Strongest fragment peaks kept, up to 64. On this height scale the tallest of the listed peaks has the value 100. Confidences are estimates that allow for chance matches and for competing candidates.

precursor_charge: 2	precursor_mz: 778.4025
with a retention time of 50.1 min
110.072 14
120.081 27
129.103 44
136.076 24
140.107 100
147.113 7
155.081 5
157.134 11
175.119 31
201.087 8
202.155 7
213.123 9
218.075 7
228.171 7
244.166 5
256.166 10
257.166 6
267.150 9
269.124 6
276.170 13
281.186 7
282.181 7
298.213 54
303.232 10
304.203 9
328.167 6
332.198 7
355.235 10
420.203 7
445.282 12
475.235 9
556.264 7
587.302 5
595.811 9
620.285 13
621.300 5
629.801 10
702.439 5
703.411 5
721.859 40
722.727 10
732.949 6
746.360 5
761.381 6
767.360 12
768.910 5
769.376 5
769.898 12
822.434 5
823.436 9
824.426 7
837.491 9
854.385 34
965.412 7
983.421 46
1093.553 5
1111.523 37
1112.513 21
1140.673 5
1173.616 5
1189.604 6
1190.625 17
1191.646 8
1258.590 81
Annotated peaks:
m/z 175.119: y1
m/z 420.203: y3
m/z 620.285: y5
m/z 767.360: y6
m/z 854.385: y7
m/z 983.421: y8
m/z 1111.523: y9
m/z 556.264: y9²⁺
m/z 1258.590: y10
m/z 629.801: y10²⁺
m/z 721.859: y11²⁺
m/z 298.213: b2
m/z 445.282: b3
m/z 965.412: y8-H2O
m/z 281.186: b2-NH3
m/z 201.087: internal-AE
m/z 276.170: internal-FK
m/z 304.203: internal-K[+56.0262]F-CO
m/z 332.198: internal-K[+56.0262]F
m/z 120.081: imm F
Potential peptides:
1. IK[+56.0262]FKESFAEMNR (90%)
Modifications: propionylation on K2; Mass error: +2.6 ppm; Share of listed intensity explained: 49%; Bonds covered: 9 of 11; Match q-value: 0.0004; Source protein: Cytochrome c oxidase subunit 4 isoform 1, mitochondrial (COX4I1, P13073); Precursor neutral mass: 1554.790 Da

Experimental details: Sample origin: Homo sapiens. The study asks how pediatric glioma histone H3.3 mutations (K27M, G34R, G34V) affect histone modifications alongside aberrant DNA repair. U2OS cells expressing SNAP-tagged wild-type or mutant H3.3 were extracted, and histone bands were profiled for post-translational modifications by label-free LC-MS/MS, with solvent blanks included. Conditions of this sample: strain: U2OS; material: cells (histone gel bands from total extract). Enzymatic digestion was performed using trypsin. Spectra from Q Exactive HF, fragmentation method HCD.